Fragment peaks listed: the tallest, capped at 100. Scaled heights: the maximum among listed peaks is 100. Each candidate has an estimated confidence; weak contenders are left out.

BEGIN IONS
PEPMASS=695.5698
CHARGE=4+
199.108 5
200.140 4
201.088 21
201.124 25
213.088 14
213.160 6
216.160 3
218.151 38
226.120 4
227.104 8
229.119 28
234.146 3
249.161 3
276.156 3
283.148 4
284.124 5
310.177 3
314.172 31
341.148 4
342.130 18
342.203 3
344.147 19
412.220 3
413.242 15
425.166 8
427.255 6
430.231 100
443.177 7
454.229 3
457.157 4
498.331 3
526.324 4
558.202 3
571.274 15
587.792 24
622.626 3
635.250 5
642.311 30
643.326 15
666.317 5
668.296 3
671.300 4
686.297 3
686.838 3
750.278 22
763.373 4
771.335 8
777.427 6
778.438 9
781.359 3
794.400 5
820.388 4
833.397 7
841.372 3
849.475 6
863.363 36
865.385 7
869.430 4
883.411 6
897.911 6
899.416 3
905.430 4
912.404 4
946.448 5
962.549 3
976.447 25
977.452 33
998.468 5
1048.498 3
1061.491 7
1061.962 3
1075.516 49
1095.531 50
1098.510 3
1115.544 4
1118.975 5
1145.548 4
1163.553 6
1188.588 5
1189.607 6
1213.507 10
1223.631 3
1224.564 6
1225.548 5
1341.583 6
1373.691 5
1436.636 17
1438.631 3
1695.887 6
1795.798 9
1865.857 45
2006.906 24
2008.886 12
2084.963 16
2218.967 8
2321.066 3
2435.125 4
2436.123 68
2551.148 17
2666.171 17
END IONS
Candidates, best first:
* IDDPEDTKPEDWDKPENIPDPDAK, probability 0.99
Elemental formula: C120H179N29O47 | Calculated monoisotopic mass: 2778.2508 Da | Bond coverage: 12 of 23 | Protein match: Calreticulin (calr3a, Q6PE26) | Protein positions: 225-248 | Species: Danio rerio | Precursor neutral mass: 2778.250 Da | Order not shown by the fragments: P4-K8, P9-E10, D11-D13, N17-I18, P19-D20, P21-D22, A23-K24
Assignments: {"y2 +AK": 218.15, "y4 +PD": 430.23, "y6 +PD": 642.31, "y8 +NI": 869.43, "y9 +E": 998.47, "y10 +P": 1095.53, "y11 +K": 1223.63, "y14(2+) +DWD": 820.39, "y16 +PE": 1865.86, "y16(3+)": 622.63, "y21": 2436.12, "y22 +D": 2551.15, "y23 +D": 2666.17, "b2 +ID": 229.12, "b3 +D": 344.15, "y2-18": 200.14, "y4-18": 412.22, "y20-18": 2321.07, "a2": 201.12, "PDA internal": 284.12, "PEN internal": 341.15, "DPE internal": 342.13, "PDPD internal": 425.17, "PEDT internal": 443.18, "PENI internal": 454.23, "DDPE internal": 457.16, "PEDTK internal": 571.27, "PEDWDK internal": 771.34}

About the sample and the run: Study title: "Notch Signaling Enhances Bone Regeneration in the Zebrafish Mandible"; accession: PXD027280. Organism(s): Danio rerio. The proteins were cleaved with trypsin. Acquisition was done on Q Exactive HF. The peak lists were processed by MaxQuant, which moves fragments of known charge to their 1+ m/z.